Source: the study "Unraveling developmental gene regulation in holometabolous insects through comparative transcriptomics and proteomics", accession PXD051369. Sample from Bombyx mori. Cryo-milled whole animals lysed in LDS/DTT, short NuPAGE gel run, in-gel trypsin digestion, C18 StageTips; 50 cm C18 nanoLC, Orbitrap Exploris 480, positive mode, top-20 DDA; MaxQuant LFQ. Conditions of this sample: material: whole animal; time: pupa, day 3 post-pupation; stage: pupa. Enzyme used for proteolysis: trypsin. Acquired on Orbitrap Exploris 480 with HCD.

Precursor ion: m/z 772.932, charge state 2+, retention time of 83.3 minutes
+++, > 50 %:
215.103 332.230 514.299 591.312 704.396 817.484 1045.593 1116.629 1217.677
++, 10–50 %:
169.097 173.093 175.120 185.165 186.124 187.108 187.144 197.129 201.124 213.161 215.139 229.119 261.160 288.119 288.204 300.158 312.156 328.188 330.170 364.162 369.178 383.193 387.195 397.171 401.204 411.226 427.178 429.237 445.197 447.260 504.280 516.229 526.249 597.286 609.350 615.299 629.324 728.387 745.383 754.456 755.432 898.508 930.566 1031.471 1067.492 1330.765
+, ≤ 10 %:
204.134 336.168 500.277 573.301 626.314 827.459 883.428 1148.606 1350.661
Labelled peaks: internal TA (173.093), y1-H2O (186.124), a2 (187.108), internal IT-CO (187.144), internal IT-H2O (197.129), internal LS (201.124), y1 (204.134), b2 (215.103), internal IT (215.139), internal DI (229.119), internal TAD (288.119), internal ADI (300.158), internal DIT-H2O (312.156), b3 (328.188), internal DIT (330.170), y2 (332.230), internal DITA (401.204), b4-H2O (411.226), b4 (429.237), y3 (447.260), b5 (500.277), y4 (504.280), y9-H2O++ (514.299), y5-H2O (573.301), y5 (591.312), b6-H2O (597.286), b6 (615.299), y6 (704.396), b7 (728.387), y7 (817.484), y8 (930.566), y9 (1045.593), y10 (1116.629), y11 (1217.677), y12 (1330.765)
Matches: {"VDITADIILSGDKK[Carbamidomethyl]": "moderate"}
Measured neutral mass: 1543.849 Da